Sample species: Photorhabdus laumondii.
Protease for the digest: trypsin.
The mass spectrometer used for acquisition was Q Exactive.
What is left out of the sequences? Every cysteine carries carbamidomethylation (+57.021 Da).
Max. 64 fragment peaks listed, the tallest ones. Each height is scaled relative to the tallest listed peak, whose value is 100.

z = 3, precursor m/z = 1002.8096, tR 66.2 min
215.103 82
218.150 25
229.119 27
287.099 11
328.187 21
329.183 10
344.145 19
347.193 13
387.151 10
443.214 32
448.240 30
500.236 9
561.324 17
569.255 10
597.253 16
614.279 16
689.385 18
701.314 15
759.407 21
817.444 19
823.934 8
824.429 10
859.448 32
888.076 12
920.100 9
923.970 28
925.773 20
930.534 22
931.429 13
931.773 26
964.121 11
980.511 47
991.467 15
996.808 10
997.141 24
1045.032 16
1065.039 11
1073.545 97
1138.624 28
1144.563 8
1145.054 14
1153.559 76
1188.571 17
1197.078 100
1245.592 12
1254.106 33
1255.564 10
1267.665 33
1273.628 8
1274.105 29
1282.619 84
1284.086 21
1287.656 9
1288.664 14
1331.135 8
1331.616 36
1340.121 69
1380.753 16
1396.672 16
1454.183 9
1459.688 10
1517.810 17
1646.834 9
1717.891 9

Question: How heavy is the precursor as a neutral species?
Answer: 3005.407 Da, calculated as (m/z − 1.00728) × 3.

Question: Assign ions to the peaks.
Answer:
mz,ion
218.150,y2 +AK
347.193,y3 +E
448.240,y4 +T
561.324,y5 +L
689.385,y6 +Q
817.444,y7 +Q
930.534,y8 +L
1138.624,y10 +HA
1267.665,y11 +E
1380.753,y12 +I
1517.810,y13 +H
759.407,y13^2+
823.934,y14^2+ +E
1717.891,y15 +A
859.448,y15^2+
923.970,y16^2+ +E
980.511,y17^2+ +L
1045.032,y18^2+ +E
1073.545,y19^2+ +G
1153.559,y20^2+ +C
1197.078,y21^2+ +S
1254.106,y22^2+ +N
1282.619,y23^2+ +G
1340.121,y24^2+ +D
1396.672,y25^2+ +L
1454.183,y26^2+ +D
215.103,b2 +VD
328.187,b3 +L
443.214,b4 +D
500.236,b5 +G
614.279,b6 +N
701.314,b7 +S
329.183,y3-18
1065.039,y19-17^2+
1144.563,y20-18^2+
1145.054,y20-17^2+
1188.571,y21-17^2+
1245.592,y22-17^2+
1274.105,y23-17^2+
1331.616,y24-17^2+
597.253,b6-17
996.808,prec-18^3+
997.141,prec-17^3+
229.119,internal DL
287.099,internal DGN
344.145,internal DLD
824.429,y14^2+ M+1

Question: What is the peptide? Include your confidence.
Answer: VDLDGNSCGELEAEHIEHALQQLTEAK
Reliability: confident

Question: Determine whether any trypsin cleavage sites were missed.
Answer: None present.

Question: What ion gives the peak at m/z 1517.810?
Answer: Peak at m/z 1517.810, assigned y13: the last 13 residues (HIEHALQQLTEAK), charge 1+.

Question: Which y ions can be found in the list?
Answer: y2, y3, y4, y5, y6, y7, y8, y10, y11, y12, y13, y14, y15, y16, y17, y18, y19, y20, y21, y22, y23, y24, y25 and y26.